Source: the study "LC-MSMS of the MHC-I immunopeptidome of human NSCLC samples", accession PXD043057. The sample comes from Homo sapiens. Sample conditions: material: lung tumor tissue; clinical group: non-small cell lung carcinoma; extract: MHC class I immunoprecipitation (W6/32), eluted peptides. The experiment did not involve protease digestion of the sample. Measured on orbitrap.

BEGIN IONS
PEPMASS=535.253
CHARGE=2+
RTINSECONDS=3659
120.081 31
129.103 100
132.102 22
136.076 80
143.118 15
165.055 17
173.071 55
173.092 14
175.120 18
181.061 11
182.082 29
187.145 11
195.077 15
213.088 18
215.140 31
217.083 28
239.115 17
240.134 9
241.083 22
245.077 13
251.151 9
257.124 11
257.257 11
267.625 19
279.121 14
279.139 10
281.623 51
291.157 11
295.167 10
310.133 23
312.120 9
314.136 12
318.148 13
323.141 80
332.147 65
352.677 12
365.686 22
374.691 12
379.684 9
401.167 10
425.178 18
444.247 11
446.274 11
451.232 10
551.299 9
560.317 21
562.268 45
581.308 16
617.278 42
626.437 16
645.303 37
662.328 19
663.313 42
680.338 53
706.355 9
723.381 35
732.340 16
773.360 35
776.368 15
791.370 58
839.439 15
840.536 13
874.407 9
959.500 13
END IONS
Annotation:
* 132.102 = y1
* 279.139 = y2
* 645.303 = y5
* 241.083 = b2
* 312.120 = b3
* 562.268 = b5
* 663.313 = b6
* 791.370 = b7
* 215.140 = y2-CH4SO
* 444.247 = y4-CH4SO
* 581.308 = y5-CH4SO
* 773.360 = b7-H2O
* 874.407 = b8-CH4SO
* 213.088 = a2
Best candidate: [Gln->pyro-Glu]-QEALHTQM[Oxidation]L
Probability: 0.99
PTMs: cyclisation to pyroglutamate on the N-terminus and oxidation on M8; Monoisotopic mass: 1068.4910 Da; Share of listed intensity explained: 24%; Source protein: Talin-1 (TLN1, Q9Y490); Residues: 1695-1703; Order not shown by the fragments: Q1-E2